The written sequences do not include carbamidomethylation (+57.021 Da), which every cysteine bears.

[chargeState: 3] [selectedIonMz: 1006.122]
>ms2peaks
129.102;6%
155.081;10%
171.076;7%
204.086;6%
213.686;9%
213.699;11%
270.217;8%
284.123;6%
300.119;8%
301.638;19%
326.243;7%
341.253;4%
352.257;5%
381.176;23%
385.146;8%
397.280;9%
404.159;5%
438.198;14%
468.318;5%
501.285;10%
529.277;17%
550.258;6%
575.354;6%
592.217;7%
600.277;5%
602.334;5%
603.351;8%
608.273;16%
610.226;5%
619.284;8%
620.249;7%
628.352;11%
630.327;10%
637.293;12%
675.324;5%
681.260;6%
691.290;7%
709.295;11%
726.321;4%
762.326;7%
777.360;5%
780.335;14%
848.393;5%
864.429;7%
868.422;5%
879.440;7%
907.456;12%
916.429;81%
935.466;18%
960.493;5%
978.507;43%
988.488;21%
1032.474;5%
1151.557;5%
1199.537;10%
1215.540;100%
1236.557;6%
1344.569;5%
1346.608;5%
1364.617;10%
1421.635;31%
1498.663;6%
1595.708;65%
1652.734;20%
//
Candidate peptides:
1. GPPGPSGSP(ox)GPQGFQGPPGEP(ox)GEP(ox)GASGAMGPR (less likely)
Peak assignments: 675.324: y7, 916.429: y10, 1215.540: y13, 608.273: y13++, 1344.569: y14, 1498.663: y16, 1595.708: y17, 1652.734: y18, 155.081: b2, 550.258: b7, 637.293: b8, 1032.474: b12, 1236.557: b14, 1364.617: b15, 1421.635: b16, 619.284: b8-H2O, 1346.608: b15-H2O, 171.076: int(P(ox)G), 284.123: int(PGE), 300.119: int(GEP(ox)), 381.176: int(PPGE), 600.277: int(P(ox)GPQGF)

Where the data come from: The sample was sourced from Xenopus laevis. The sample: material: calvaria bone (frontoparietal); time: stage NF60 (metamorphic tadpole). Protease used: trypsin. Instrument | Q Exactive HF-X. Processing: isotope clusters collapsed and converted to charge 1; other peaks left as measured.